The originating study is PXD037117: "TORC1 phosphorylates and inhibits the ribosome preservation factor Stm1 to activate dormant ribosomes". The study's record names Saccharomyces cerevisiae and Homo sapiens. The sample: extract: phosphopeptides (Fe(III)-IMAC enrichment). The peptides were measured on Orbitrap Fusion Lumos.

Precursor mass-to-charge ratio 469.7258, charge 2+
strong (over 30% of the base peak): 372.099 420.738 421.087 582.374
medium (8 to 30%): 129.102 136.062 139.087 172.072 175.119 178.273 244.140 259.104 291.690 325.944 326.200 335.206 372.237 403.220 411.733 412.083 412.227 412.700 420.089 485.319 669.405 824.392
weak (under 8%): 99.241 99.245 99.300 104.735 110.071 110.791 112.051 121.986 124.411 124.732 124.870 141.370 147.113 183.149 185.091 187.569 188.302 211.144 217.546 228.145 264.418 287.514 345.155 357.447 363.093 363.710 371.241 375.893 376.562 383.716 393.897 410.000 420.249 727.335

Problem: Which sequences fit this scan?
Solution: GNSPIKS(ph)R
How sure: confident, 99%

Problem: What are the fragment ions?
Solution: 172.072 = b(2), 175.119 = y(1), 244.140 = y(2)-H3PO4, 259.104 = b(3), 291.690 = y(5)-H3PO4^2, 335.206 = y(6)-H3PO4^2, 372.237 = y(3)-H3PO4, 420.738 = precursor-H3PO4^2, 485.319 = y(4)-H3PO4, 582.374 = y(5)-H3PO4, 669.405 = y(6)-H3PO4

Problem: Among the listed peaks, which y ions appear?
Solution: y1.

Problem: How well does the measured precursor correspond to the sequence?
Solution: -1.3 ppm, based on a calculated m/z of 469.7264.

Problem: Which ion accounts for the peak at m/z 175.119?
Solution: m/z 175.119 is labelled y(1), which refers to the last residue (R), charge 1+.